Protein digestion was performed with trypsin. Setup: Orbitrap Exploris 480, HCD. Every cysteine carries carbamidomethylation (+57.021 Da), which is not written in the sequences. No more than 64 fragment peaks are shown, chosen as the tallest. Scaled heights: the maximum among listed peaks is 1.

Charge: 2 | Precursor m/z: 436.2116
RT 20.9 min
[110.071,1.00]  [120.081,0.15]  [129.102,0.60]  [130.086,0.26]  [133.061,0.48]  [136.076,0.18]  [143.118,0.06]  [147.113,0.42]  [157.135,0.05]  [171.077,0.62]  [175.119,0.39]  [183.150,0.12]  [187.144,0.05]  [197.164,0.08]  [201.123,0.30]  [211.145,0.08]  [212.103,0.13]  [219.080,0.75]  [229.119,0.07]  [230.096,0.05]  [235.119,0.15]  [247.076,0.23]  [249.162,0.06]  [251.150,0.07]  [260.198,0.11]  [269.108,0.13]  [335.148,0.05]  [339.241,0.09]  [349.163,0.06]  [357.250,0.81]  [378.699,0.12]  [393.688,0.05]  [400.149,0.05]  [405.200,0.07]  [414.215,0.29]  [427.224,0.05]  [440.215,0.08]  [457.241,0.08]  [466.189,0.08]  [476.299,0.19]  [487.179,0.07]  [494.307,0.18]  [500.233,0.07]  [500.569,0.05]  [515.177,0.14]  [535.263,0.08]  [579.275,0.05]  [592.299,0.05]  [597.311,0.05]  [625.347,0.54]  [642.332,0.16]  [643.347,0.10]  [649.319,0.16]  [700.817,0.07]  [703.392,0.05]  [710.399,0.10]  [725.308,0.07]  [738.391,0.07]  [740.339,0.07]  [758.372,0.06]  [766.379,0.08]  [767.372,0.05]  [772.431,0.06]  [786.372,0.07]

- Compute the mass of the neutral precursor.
  Subtract 1.00728 from the m/z and multiply the result by 2: 870.409 Da.

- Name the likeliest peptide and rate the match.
  DMMHPLK
Certainty: 99%
Also possible: nothing close

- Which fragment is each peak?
  Imm-H 110.071, y(1)-H2O 129.102, y(1)-NH3 130.086, y(1) 147.113, int. PL-CO 183.150, int. PL 211.145, a(2) 219.080, int. HP 235.119, b(2) 247.076, y(2) 260.198, int. MH 269.108, y(3)-H2O 339.241, y(3) 357.250, y(6)^2 378.699, int. MMH 400.149, y(4)-H2O 476.299, a(4) 487.179, y(4) 494.307, b(4) 515.177, y(5) 625.347, b(6) 725.308